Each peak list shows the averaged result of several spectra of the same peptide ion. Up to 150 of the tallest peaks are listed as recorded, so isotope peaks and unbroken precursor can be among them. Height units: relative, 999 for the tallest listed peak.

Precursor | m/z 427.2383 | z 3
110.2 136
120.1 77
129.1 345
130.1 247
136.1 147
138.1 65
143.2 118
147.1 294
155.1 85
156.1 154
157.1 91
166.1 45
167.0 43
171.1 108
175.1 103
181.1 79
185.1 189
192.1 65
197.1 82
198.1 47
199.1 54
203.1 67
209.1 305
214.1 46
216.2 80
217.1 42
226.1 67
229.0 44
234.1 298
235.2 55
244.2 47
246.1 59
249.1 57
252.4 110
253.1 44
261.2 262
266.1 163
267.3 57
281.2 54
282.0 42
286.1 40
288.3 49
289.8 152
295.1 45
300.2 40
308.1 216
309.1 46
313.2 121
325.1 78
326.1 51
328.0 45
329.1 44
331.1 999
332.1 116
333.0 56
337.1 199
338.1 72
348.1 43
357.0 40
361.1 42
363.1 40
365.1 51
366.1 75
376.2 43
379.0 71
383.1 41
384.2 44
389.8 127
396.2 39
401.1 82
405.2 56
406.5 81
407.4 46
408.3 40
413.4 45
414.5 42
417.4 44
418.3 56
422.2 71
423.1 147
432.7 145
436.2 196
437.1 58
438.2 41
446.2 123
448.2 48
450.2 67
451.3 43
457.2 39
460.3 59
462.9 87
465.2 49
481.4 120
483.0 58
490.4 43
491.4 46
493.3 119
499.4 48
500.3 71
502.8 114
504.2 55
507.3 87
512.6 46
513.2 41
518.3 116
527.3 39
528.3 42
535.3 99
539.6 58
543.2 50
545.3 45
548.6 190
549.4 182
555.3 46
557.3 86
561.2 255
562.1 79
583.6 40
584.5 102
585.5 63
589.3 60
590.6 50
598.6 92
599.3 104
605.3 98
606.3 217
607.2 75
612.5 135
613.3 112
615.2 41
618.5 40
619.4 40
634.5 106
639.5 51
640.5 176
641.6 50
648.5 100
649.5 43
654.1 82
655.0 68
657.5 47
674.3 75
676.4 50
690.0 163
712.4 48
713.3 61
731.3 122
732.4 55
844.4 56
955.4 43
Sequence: VAHKLGLDDPSK
P(correct): 99%
Molecular formula: C56H94N16O18
Monoisotopic mass: 1278.6932 Da
Intensity explained: 28%
Stretches of unproven order: V1-A2
Fragment assignments: 331.1 (y3) | 129.1 (y1-H2O) | 234.1 (y2) | 147.1 (y1) | 561.2 (y5) | 606.3 (b6) | 308.1 (b3) | 436.2 (b4) | 549.4 (b5) | 446.2 (y4) | 731.3 (y7) | 313.2 (y3-H2O) | 171.1 (b2) | 562.1 (y5 M+1) | 674.3 (y6) | 607.2 (b6 M+1) | 437.1 (b4 M+1) | 844.4 (y8) | 732.4 (y7 M+1)

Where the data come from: Material from Zea mays was analysed. Which fragmentation method? HCD. MS2 resolution: low (0.5 m/z tolerance).